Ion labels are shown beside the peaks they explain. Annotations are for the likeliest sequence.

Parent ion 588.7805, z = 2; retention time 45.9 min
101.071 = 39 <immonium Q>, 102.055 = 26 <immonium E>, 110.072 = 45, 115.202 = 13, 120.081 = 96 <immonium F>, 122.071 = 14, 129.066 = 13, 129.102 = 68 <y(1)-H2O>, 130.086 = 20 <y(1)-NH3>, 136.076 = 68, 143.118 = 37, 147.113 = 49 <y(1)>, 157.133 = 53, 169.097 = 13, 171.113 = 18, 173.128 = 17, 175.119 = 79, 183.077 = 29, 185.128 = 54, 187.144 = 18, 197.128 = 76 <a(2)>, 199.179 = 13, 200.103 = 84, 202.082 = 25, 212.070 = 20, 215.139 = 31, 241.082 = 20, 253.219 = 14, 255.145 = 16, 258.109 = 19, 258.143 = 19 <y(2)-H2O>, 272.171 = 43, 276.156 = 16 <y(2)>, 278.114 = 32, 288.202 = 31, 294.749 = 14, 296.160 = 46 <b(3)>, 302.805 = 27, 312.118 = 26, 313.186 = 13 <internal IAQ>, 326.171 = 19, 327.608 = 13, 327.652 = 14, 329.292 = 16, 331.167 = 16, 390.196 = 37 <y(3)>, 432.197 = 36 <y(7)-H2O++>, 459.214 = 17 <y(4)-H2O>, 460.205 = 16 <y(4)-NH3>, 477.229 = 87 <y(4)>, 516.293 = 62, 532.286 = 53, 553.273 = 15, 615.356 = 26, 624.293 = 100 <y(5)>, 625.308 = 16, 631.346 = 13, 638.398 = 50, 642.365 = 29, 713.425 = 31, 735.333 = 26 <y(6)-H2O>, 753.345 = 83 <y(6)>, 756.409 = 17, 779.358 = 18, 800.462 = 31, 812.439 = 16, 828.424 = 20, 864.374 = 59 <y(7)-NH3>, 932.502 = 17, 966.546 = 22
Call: (pyro)-QIAQEFSNEK - confident
Formula: C51H77N13O19
Precursor mass error: +0.5 ppm
Matched intensity: 40%
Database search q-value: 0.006
Measured neutral mass: 1175.546 Da
Stretches of unproven order: Q1-A3

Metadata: Peptides were generated by digestion with trypsin.